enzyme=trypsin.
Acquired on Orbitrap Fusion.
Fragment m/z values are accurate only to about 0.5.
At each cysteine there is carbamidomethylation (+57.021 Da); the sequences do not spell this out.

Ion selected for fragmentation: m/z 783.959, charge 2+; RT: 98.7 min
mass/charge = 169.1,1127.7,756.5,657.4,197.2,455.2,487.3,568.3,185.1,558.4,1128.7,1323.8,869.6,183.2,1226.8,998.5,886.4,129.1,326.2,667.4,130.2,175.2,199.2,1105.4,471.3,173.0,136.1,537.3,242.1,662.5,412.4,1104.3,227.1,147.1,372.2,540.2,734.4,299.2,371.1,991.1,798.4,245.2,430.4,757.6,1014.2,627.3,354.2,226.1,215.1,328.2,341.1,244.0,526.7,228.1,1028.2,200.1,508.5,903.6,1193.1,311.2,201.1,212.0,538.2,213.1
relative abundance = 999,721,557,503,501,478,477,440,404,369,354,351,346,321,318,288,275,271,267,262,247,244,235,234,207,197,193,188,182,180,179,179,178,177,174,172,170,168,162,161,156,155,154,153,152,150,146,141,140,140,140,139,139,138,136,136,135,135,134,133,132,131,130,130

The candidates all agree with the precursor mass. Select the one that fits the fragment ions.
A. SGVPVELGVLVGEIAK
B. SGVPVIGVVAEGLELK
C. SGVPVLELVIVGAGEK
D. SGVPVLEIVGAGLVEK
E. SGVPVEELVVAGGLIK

Select E (SGVPVEELVVAGGLIK).

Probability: 99%
Assigned peaks:
| m/z | ion |
|---|---|
| 129.1 | y1-H2O+ |
| 147.1 | y1+ |
| 226.1 | b3-H2O+ |
| 242.1 | y2-H2O+ |
| 244.0 | b3+ |
| 341.1 | b4+ |
| 430.4 | y4+ |
| 487.3 | y5+ |
| 558.4 | y6+ |
| 657.4 | y7+ |
| 662.5 | y13++ |
| 756.5 | y8+ |
| 757.6 | y8+ 13C |
| 869.6 | y9+ |
| 998.5 | y10+ |
| 1127.7 | y11+ |
| 1128.7 | y11+ 13C |
| 1226.8 | y12+ |
| 1323.8 | y13+ |